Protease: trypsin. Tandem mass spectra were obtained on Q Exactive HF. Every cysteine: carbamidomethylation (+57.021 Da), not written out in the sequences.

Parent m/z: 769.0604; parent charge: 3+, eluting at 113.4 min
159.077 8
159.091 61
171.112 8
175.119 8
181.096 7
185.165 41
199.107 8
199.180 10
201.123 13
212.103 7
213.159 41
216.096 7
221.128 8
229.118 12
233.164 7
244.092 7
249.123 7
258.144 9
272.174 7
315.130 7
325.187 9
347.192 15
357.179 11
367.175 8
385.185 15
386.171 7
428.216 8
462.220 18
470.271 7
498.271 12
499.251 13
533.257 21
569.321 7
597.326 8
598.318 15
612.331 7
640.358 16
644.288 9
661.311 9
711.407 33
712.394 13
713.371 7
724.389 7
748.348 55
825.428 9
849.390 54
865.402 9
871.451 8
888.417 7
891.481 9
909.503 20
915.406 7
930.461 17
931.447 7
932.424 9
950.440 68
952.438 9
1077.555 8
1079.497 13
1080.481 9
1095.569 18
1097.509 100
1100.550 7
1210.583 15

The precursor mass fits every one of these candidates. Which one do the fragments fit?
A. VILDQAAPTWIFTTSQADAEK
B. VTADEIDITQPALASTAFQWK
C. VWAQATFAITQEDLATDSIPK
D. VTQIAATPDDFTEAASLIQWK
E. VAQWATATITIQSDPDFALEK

A, i.e. VILDQAAPTWIFTTSQADAEK. Count the b and y ions that match: 15 for A, 1 for B, 0 for C, 1 for D and 1 for E.

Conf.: 99%
Marked peaks: W immonium 159.091, int(PT-CO) 171.112, int(PT-H2O) 181.096, a2 185.165, int(PT) 199.107, int(LD-CO) 201.123, b2 213.159, int(SQ) 216.096, int(FT-CO) 221.128, int(LD) 229.118, int(DQ) 244.092, int(FT) 249.123, y2-H2O 258.144, int(DQA) 315.130, y3 347.192, int(LDQ) 357.179, int(PTW-H2O) 367.175, int(PTW) 385.185, int(LDQA) 428.216, y4 462.220, int(PTWI) 498.271, y5 533.257, b5 569.321, b6 640.358, y6-NH3 644.288, y6 661.311, b7 711.407, y7 748.348, y8 849.390, b9-H2O 891.481, b9 909.503, y9-H2O 932.424, y9 950.440, b10-H2O 1077.555, y10-H2O 1079.497, y10-NH3 1080.481, b10 1095.569, y10 1097.509, y11 1210.583